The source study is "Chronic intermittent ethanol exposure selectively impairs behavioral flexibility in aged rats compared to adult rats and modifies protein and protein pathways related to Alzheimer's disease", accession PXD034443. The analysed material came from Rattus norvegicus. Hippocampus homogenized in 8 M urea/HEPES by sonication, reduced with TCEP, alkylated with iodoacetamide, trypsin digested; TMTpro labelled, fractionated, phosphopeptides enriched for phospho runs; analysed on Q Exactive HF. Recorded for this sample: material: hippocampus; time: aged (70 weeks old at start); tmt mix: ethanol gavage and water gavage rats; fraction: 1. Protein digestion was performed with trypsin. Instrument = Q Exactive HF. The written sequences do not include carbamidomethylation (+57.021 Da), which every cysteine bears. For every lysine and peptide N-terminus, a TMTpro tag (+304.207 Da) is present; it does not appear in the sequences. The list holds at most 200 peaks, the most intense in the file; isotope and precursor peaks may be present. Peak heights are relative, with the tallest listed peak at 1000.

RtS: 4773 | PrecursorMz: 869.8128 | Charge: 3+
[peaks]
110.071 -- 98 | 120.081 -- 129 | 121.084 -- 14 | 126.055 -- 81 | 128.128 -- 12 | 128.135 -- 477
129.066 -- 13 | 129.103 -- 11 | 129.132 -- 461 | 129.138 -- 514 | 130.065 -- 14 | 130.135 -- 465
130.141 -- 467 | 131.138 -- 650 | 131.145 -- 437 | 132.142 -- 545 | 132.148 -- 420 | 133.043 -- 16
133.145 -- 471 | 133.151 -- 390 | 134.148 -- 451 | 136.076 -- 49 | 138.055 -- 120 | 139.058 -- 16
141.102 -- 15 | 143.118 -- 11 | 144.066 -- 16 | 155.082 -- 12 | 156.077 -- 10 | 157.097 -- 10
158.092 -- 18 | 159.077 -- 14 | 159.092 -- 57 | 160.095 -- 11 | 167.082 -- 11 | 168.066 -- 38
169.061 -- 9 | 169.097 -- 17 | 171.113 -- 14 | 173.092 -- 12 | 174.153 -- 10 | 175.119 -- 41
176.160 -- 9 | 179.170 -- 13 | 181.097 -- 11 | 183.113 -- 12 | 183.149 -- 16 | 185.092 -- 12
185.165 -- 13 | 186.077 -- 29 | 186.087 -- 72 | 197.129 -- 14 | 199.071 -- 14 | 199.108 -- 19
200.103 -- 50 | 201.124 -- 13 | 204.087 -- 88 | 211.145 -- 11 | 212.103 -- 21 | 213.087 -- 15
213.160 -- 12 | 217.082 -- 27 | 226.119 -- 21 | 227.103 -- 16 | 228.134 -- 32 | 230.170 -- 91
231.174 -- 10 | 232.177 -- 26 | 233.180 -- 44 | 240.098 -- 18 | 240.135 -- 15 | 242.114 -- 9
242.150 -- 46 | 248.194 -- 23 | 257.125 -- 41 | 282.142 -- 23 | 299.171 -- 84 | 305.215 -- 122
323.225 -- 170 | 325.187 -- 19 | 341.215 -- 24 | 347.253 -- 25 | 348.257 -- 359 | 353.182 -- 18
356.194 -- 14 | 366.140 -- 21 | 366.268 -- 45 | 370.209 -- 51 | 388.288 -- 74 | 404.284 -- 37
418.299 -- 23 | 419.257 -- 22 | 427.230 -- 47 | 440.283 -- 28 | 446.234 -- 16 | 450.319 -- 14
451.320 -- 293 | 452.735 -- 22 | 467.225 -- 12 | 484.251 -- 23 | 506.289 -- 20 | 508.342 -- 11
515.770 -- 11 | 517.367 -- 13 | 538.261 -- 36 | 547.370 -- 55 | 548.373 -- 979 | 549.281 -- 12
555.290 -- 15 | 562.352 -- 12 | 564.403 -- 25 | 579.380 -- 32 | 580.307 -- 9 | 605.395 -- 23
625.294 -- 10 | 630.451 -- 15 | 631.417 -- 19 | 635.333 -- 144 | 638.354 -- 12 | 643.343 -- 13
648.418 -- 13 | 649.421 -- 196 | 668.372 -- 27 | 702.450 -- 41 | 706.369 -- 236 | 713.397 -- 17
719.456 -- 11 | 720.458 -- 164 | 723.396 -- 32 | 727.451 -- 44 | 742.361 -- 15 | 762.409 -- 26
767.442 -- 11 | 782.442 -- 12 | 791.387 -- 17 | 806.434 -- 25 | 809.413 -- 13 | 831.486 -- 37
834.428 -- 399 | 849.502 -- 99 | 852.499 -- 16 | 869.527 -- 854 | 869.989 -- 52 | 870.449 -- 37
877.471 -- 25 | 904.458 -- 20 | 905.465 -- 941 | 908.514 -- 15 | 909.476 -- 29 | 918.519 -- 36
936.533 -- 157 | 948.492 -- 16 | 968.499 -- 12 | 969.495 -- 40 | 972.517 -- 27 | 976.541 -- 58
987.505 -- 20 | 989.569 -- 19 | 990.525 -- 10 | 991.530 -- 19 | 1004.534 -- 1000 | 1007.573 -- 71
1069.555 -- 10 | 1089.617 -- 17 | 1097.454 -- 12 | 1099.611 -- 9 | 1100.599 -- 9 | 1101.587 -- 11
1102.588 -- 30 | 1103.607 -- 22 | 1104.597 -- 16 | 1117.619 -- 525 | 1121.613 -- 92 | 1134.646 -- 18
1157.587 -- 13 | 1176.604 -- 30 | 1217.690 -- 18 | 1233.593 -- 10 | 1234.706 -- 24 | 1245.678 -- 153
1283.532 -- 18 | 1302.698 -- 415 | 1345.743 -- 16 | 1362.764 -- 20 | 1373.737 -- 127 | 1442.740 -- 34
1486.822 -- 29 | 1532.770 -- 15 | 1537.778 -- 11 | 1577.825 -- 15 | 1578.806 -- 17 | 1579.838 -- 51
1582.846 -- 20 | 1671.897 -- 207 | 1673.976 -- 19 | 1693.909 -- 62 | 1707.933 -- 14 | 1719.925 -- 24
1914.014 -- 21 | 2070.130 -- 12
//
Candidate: NSEAQAVIQGALNASEATPK (confident)
Chemical formula: C99[13C]14H189N27[15N]4O38
Calculated mass: 2606.4161 Da
Precursor mass error: +0.2 ppm
Share of listed intensity explained: 74%
Backbone bonds with an ion: 19 of 19
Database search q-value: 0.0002
Stretches of unproven order: none
Fragment annotation:
| m/z | ion |
|---|---|
| 128.128 | tag reporter |
| 128.135 | tag reporter |
| 129.066 | int GA |
| 129.132 | tag reporter |
| 129.138 | tag reporter |
| 130.135 | tag reporter |
| 130.141 | tag reporter |
| 131.138 | tag reporter |
| 131.145 | tag reporter |
| 132.142 | tag reporter |
| 132.148 | tag reporter |
| 133.145 | tag reporter |
| 133.151 | tag reporter |
| 134.148 | tag reporter |
| 143.118 | int AV-CO |
| 155.082 | int AT-H2O |
| 158.092 | int QG-CO |
| 159.077 | int AS |
| 171.113 | int AV |
| 173.092 | int AT |
| 181.097 | int TP-H2O |
| 185.165 | int VI-CO |
| 186.087 | int QG |
| 199.071 | int SE-H2O |
| 199.108 | int TP |
| 200.103 | int AQ |
| 213.160 | int VI |
| 217.082 | int SE |
| 228.134 | int LN |
| 242.150 | int IQ |
| 257.125 | int QGA |
| 299.171 | int QAV |
| 305.215 | cleaved tag |
| 356.194 | int GALN |
| 370.209 | int AQAV |
| 419.257 | b1 |
| 451.320 | y1 |
| 506.289 | b2 |
| 548.373 | y2 |
| 635.333 | b3 |
| 649.421 | y3 |
| 702.450 | y4-H2O |
| 706.369 | b4 |
| 720.458 | y4 |
| 806.434 | a5 |
| 831.486 | y5-H2O |
| 834.428 | b5 |
| 849.502 | y5 |
| 877.471 | a6 |
| 905.465 | b6 |
| 918.519 | y6-H2O |
| 936.533 | y6 |
| 976.541 | a7 |
| 987.505 | b7-NH3 |
| 1004.534 | b7 |
| 1007.573 | y7 |
| 1089.617 | a8 |
| 1099.611 | b8-H2O |
| 1100.599 | b8-NH3 |
| 1103.607 | y8-H2O |
| 1117.619 | b8 |
| 1121.613 | y8 |
| 1217.690 | a9 |
| 1234.706 | y9 |
| 1245.678 | b9 |
| 1302.698 | b10 |
| 1345.743 | a11 |
| 1362.764 | y11 |
| 1373.737 | b11 |
| 1486.822 | b12 |
| 1582.846 | b13-H2O |
| 1671.897 | b14 |